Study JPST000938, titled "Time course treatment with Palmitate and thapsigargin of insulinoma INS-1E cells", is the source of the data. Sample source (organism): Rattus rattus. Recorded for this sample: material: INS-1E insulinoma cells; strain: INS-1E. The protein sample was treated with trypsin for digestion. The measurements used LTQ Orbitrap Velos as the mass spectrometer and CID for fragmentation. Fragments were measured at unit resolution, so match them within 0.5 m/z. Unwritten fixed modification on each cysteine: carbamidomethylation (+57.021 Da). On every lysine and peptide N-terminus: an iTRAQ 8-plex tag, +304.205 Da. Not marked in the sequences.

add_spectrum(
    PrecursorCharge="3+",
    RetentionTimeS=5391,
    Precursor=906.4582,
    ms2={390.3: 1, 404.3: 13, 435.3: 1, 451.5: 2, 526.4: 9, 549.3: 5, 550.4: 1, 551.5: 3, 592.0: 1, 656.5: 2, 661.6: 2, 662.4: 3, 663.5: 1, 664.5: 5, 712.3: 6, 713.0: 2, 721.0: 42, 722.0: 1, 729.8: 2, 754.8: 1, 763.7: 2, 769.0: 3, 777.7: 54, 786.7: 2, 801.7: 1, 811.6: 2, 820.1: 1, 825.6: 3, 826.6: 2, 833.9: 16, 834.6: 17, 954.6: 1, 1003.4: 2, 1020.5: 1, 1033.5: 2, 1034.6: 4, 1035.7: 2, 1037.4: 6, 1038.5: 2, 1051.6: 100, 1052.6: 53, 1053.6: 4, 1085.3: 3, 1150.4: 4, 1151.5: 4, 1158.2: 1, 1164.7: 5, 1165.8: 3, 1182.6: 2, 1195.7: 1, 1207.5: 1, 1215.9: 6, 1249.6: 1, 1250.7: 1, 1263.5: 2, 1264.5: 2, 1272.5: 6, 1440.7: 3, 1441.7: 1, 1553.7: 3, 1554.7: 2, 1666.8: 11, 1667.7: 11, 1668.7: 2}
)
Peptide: VFIM[Oxidation]D[Dehydrated]NCEELIPEYLNFIR
How sure: very likely, 85%
Close rivals: something unlisted (long shot, 15%)
Modified residues: oxidation on M4 and dehydration on D5 | Chemical formula: C117[13C]7H189N28[15N]O35S2 | Precursor error: -0.7 ppm | Bond coverage: 9 of 18 | Neutral mass: 2716.353 Da | Residues the ladder does not order: M4-E9, P12-E13, N16-R19
Annotation: b1 (404.3); y8^2+ (526.4); y4 (549.3); y4 M+1 (550.4); b2 (551.5); y5 (662.4); y5 M+1 (663.5); b3 (664.5); b9^2+ (721.0); b10^2+ (777.7); y6 (825.6); y6 M+1 (826.6); b11^2+ (833.9); y8-H2O (1033.5); y8-NH3 (1034.6); y8-NH3 M+1 (1035.7); y8 (1051.6); y8 M+1 (1052.6); b15^2+ (1085.3); y9 (1164.7); y9 M+1 (1165.8); b9 (1440.7); b9 M+1 (1441.7); b10 (1553.7); b10 M+1 (1554.7); b11 (1666.8); b11 M+1 (1667.7)